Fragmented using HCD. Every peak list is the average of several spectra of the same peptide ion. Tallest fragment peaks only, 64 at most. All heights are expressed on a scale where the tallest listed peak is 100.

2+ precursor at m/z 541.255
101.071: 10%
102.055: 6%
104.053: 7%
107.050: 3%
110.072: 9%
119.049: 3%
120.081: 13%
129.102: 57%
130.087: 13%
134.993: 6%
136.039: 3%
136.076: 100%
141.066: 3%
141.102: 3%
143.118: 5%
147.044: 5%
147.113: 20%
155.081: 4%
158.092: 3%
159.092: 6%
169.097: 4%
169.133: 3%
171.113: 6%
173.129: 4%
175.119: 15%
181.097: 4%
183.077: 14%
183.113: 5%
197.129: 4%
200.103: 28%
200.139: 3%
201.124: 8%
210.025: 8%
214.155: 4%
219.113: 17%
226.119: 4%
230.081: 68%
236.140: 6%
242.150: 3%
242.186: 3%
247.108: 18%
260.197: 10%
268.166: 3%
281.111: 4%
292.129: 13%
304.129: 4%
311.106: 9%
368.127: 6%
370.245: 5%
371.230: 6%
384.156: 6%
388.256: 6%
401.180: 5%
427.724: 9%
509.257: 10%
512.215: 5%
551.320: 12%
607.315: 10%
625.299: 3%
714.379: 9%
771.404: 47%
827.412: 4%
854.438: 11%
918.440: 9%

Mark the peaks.
y1 +K 147.113, y2 +L 260.197, y3 +Q 388.256, y4 +Y 551.320, y5 +Y 714.379, y6 +G 771.404, y7 +M(+15.99) 918.440, b2 +YM(+15.99) 311.106, b3 +G 368.127, y1-H2O 129.102, y1-NH3 130.087, y2-H2O 242.186, y3-H2O 370.245, y3-NH3 371.230, y7-CH4SO 854.438, b2-CH4SO 247.108, b3-CH4SO 304.129, precursor-CH4SO 2+ 509.257, int GYY 384.156, int GYYQ 512.215, imm Q 101.071, imm M 104.053, imm Y 136.076

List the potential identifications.
YM(+15.99)GYYQLK
Confidence: 99%
Other candidates: none in contention